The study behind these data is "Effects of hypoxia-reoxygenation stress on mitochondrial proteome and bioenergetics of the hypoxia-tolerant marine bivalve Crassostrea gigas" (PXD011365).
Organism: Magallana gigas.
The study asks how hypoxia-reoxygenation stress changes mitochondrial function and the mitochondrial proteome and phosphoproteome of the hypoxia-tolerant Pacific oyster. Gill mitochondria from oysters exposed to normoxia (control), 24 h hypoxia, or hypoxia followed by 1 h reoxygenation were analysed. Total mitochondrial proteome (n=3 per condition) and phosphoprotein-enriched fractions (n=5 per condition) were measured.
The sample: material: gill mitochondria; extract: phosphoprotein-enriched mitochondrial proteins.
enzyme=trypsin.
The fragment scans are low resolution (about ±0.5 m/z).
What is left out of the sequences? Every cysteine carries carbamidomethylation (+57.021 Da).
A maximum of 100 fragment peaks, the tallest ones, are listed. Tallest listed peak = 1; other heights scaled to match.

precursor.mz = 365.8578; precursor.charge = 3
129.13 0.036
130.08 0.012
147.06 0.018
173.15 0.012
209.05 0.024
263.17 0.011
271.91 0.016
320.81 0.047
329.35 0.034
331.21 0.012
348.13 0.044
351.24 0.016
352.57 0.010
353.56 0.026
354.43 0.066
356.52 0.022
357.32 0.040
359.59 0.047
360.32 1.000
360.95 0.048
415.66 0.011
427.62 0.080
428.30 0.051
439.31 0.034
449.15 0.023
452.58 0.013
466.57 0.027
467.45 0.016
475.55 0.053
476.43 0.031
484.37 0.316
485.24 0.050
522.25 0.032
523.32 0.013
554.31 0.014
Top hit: KIGKDDYEK
Reliability: 80%
Measured neutral mass: 1094.552 Da
What each peak is: 360.32 = precursor-18^3; 484.37 = y8^2; 427.62 = y7^2 or b4; 129.13 = y1-18; 329.35 = b6^2; 439.31 = y3